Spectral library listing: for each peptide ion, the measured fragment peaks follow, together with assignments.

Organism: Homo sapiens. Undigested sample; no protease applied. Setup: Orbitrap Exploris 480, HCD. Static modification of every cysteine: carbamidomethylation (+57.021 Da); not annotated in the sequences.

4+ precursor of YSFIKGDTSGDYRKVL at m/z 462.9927
119.049; 8
120.081; 15 [Imm-F]
122.060; 2
129.102; 28
132.102; 7 [y1]
136.076; 100 [Imm-Y]
147.044; 4
172.108; 8
178.087; 6
184.060; 3
207.113; 19 [int(SF-CO)]
223.108; 12 [a2]
231.169; 2 [y2]
233.165; 7
235.108; 10 [int(SF)]
242.186; 3 [int(IK)]
251.103; 4 [b2]
256.118; 2
260.173; 2
261.157; 3
274.171; 2
301.151; 2 [int(KGD)]
316.716; 2
339.719; 13 [y5++]
401.241; 3
425.741; 2 [y7++]
427.219; 4
441.231; 2
445.228; 7
446.906; 3 [y12+++]
448.269; 3 [int(YRK)]
469.260; 3 [y8++]
484.597; 2 [y13+++]
509.937; 1
519.782; 3 [y9++]
533.621; 2 [y14+++]
540.261; 1 [b14+++]
547.337; 3 [int(YRKV)]
554.771; 2
562.633; 4 [y15+++]
562.970; 4 [y15+++ isotope]
565.348; 3
590.308; 2
595.300; 2
604.310; 3
605.808; 11 [y11++]
613.313; 2
646.849; 1
648.339; 2
660.850; 3 [y12-H2O++]
661.282; 2
669.855; 18 [y12++]
678.431; 7 [y5]
726.394; 4 [y13++]
728.368; 1
731.373; 1
774.368; 1
793.461; 2 [y6]
850.479; 6 [y7]
937.512; 4 [y8]
980.447; 3
1008.464; 1
1038.572; 1 [y9]
1210.610; 5 [y11]
Estimated probability: 99%

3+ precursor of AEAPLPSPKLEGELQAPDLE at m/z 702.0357
110.071; 16
115.087; 8
120.081; 16
129.102; 72
130.050; 28 [y1-H2O]
136.076; 29
141.103; 13
148.061; 89 [y1]
155.082; 13
165.068; 7
169.097; 19
172.108; 9
173.092; 35 [a2]
183.150; 34
185.092; 18
201.087; 74 [b2]
201.125; 9
211.144; 30
213.087; 100
226.120; 7
226.156; 11
229.119; 10
242.150; 7
261.146; 31 [y2]
272.125; 30 [b3]
282.182; 13 [int(APL)]
284.011; 11
284.124; 28 [int(APD)]
298.177; 10 [int(LPS)]
315.040; 12
326.173; 33 [int(PDL)]
340.188; 9
369.177; 13 [b4]
454.265; 10 [a5]
455.216; 10 [y4-H2O]
471.990; 7
473.224; 64 [y4]
482.261; 12 [b5]
496.992; 9
507.968; 9
539.003; 22
544.254; 16
575.812; 8
652.369; 8 [int(PSPKLE)]
654.346; 9 [int(PKLEGE)]
660.848; 8
681.381; 13
684.352; 25
716.895; 9 [b14++]
767.438; 9
838.435; 19
895.475; 11
951.519; 16
966.518; 14
968.538; 8
1048.569; 9
1079.572; 29
1133.586; 8
1150.594; 20
1289.707; 7
1319.681; 11 [b13]
1360.748; 9
1362.698; 8
1432.778; 12 [b14]
Estimated probability: 99%